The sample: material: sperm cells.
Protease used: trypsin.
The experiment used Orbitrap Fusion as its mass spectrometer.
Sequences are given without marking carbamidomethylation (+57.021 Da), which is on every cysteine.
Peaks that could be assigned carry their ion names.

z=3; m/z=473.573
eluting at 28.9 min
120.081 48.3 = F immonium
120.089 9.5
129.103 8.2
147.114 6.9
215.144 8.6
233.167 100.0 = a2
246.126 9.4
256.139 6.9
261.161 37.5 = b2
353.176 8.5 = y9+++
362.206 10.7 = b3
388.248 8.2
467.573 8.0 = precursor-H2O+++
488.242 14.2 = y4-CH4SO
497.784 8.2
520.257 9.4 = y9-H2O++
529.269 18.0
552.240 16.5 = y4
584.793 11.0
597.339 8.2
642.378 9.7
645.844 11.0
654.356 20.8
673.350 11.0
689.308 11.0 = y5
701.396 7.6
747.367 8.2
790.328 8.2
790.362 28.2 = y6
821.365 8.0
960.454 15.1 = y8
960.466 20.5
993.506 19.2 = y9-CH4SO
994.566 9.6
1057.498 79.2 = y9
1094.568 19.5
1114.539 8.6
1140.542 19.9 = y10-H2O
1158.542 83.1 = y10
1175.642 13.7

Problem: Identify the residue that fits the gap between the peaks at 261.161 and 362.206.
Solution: The separation is 101.045, consistent with threonine (T) at residue mass 101.048.

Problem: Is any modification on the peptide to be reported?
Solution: Yes, oxidation on M10.

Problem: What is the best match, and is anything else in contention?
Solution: FLTPGLTHTM(ox)ER
Estimated probability: 0.99